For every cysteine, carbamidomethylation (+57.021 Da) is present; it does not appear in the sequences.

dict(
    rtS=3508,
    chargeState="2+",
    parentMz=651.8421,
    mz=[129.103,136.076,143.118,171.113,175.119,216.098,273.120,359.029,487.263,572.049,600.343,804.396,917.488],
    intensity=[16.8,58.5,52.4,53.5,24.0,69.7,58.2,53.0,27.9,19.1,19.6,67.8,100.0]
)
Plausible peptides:
1. SQGLREEAERK - 90%
Calculated monoisotopic mass: 1301.6688 Da | Protein: Huntingtin-interacting protein 1-related protein (HIP1R, O75146) | Position in protein: 429-439 | Neutral mass: 1301.670 Da | Stretches of unproven order: S1-Q2, R5-K11
Fragment annotation: y1-H2O = 129.103, b2 = 216.098, b3 = 273.120, y7 = 917.488

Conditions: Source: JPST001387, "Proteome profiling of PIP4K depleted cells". organism=Homo sapiens. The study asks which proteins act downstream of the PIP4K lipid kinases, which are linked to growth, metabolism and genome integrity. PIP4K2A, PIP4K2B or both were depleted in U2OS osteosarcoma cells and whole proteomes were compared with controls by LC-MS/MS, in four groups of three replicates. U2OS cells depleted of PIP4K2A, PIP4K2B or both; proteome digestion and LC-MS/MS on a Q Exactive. Sample conditions: strain: U2OS; material: cells. Proteolytic enzyme: trypsin. Spectra from Q Exactive.